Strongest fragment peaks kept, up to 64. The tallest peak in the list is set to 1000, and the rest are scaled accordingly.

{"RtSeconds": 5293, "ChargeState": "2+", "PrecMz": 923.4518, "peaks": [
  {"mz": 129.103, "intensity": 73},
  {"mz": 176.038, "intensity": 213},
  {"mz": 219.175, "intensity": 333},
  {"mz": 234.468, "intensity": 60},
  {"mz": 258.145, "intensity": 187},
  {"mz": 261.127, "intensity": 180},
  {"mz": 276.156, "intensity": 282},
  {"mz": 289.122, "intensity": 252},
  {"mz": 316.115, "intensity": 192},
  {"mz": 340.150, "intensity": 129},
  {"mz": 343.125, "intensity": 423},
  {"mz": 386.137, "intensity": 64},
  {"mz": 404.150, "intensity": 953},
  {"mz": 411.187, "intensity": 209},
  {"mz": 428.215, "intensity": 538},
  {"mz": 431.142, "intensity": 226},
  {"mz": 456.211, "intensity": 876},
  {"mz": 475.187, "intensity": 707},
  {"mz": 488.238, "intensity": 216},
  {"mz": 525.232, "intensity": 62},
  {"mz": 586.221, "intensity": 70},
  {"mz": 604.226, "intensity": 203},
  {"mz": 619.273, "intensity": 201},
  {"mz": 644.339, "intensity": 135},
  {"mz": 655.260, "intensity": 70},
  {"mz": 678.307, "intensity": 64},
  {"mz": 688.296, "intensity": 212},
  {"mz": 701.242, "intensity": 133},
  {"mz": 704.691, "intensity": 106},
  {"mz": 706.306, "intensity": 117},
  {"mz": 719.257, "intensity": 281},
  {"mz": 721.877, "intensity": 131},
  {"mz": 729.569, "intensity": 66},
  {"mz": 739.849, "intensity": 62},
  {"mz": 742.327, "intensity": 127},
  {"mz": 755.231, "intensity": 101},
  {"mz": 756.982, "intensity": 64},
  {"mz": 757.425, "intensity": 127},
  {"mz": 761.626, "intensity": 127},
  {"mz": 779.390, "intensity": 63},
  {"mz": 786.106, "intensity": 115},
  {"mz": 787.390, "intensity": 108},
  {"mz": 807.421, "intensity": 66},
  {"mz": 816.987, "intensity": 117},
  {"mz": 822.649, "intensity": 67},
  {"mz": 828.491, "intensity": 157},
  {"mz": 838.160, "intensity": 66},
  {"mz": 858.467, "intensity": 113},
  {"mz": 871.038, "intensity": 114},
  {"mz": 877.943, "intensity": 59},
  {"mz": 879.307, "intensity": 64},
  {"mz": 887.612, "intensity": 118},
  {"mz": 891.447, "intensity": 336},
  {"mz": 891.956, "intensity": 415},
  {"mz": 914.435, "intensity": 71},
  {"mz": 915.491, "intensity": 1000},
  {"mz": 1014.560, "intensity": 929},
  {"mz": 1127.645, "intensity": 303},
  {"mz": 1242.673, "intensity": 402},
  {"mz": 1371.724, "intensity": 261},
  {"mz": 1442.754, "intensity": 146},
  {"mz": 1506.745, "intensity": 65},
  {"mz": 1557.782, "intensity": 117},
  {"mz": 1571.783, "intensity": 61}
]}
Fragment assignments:
276.156: y2
488.238: y4
644.339: y5
757.425: y6
858.467: y7
915.491: y8
1014.560: y9
1127.645: y10
1242.673: y11
1371.724: y12
1442.754: y13
721.877: y13++
1557.782: y14
779.390: y14++
176.038: b1
289.122: b2
404.150: b3
475.187: b4
604.226: b5
719.257: b6
129.103: y1-H2O
258.145: y2-H2O
340.150: b3-CH4SO
386.137: b3-H2O
411.187: b4-CH4SO
586.221: b5-H2O
655.260: b6-CH4SO
701.242: b6-H2O
1506.745: b14-CH4SO
261.127: a2
891.447: precursor-CH4SO++
316.115: internal-DAE
431.142: internal-DAED
891.956: precursor-CH4SO++ isotope
Likeliest peptide: (+27.99)-M(+15.99)LDAEDIVGTLRPDEK
Conf.: 0.90
Chemical formula: C77H128N20O30S
Theoretical neutral mass: 1844.8826 Da
Bonds covered: 13 of 15
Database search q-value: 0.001
Residues whose order the peaks leave open: P13-D14, E15-K16

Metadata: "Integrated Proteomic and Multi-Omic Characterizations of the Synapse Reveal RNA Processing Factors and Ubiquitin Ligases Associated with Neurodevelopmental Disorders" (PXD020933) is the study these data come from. Organisms in this study: Homo sapiens and Mus musculus. The sample: material: cortex; genotype: wild type; treatment: immunoprecipitation with anti-CUL3; time: adult; extract: immunoprecipitate. The digesting enzyme was trypsin. Spectra were recorded on Q Exactive using HCD fragmentation.